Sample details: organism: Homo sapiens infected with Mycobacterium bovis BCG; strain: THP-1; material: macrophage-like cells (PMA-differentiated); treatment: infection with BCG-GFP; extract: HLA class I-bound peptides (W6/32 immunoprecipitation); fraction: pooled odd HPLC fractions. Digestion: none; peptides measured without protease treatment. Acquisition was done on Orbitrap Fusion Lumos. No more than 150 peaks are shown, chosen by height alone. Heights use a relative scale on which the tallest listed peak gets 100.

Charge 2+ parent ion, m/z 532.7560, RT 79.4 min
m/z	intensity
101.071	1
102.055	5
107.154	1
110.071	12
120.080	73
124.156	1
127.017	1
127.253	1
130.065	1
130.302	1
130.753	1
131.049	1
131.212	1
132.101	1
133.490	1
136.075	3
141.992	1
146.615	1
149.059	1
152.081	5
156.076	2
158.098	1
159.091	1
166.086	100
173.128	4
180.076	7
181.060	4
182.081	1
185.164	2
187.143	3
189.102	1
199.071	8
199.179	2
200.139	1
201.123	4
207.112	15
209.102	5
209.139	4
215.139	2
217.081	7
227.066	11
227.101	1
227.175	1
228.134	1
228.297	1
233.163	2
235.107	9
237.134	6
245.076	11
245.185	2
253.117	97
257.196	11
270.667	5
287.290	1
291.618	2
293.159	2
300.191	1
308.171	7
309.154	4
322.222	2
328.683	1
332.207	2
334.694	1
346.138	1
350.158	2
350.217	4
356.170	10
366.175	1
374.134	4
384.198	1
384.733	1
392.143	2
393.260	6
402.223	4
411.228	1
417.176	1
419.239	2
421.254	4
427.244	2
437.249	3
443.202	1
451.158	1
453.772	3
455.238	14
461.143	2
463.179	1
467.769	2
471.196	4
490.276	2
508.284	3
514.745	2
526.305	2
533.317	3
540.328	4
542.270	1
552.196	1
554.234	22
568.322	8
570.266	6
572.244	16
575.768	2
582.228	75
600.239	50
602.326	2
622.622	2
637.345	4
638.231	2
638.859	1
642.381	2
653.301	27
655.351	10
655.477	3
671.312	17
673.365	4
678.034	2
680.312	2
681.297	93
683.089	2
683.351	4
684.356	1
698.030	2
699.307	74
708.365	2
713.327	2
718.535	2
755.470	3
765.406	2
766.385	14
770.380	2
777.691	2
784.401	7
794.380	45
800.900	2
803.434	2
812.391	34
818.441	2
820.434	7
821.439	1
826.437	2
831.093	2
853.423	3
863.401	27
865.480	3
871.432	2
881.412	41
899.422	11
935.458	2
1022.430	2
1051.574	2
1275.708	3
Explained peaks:
166.086: y1
253.117: y2
681.297: b6-H2O
582.228: b5-H2O
699.307: b6
120.080: imm F
600.239: b5
794.380: b7-H2O
881.412: b8-H2O
812.391: b7
671.312: a6
572.244: a5
455.238: internal FAHV
110.071: imm H
227.066: b2-H2O
245.076: b2
899.422: b8
356.170: internal FAH
655.351: y6-H2O
235.107: y2-H2O
308.171: internal AHV
217.081: a2
784.401: a7
820.434: y7
237.134: internal HV
102.055: a1
209.102: internal AH
673.365: y6
471.196: internal DFAH
374.134: b3-H2O
421.254: internal AHVI
201.123: internal IS
173.128: internal IS-CO
350.217: internal HVI
209.139: internal HV-CO
437.249: internal HVIS
602.326: y5
350.158: b6^2+
935.458: y8
392.143: b3
871.432: a8
291.618: b5-H2O^2+
463.179: b4
300.191: internal VIS
821.439: y7 isotope
Best candidate: EDFAHVISF, 99%
Modified residues: none | Molecular formula: C50H69N11O15 | Theoretical neutral mass: 1063.4975 Da | Precursor mass error: -0.0 ppm | Backbone bonds with an ion: 8 of 8 | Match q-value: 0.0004 | Source protein: Pre-mRNA-processing factor 40 homolog B (PRPF40B, Q6NWY9)